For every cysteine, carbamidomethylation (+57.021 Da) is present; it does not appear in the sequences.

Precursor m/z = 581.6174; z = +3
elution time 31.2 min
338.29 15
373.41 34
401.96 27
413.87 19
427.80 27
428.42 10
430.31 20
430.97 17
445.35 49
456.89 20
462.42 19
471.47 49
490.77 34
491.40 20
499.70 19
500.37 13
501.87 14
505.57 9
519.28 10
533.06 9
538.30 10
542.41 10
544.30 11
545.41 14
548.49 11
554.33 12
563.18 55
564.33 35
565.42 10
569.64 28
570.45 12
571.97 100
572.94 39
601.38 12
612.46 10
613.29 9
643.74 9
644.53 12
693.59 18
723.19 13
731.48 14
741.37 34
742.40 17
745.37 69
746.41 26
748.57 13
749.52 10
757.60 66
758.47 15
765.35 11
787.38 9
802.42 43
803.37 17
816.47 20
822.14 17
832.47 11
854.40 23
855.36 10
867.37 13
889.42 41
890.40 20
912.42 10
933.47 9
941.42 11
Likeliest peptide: CGHTLTAISGPEGDLSK, confident
PTMs: only the fixed ones
Chemical formula: C72H119N21O27S
Share of listed intensity explained: 43%
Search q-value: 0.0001
Measured neutral mass: 1741.830 Da
Stretches of unproven order: C1-T4, L5-A7, G13-K17
Annotation: y7++ at 373.41; y8++ at 401.96; b8++ at 427.80; y9++ at 445.35; b9++ at 471.47; b10-H2O++ at 490.77; b10++ at 499.70; y10++ at 501.87; y5 at 519.28; b11++ at 548.49; y13++ at 644.53; b7 at 741.37; b7 isotope at 742.40; y7 at 745.37; y7 isotope at 746.41; y8 at 802.42; y8 isotope at 803.37; b8 at 854.40; b8 isotope at 855.36; y9 at 889.42; y9 isotope at 890.40; b9 at 941.42

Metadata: The sample was taken from Chlamydomonas reinhardtii. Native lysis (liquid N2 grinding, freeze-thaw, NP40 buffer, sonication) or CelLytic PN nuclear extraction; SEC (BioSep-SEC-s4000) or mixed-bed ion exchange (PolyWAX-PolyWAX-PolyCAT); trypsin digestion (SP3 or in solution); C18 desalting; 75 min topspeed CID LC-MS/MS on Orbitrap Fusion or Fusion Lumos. The sample: run type: fraction series; material: whole cells; fraction: 50. The digesting enzyme was trypsin. For these spectra the fragmentation method was CID. Fragment masses are of low resolution, good to about 0.5 m/z.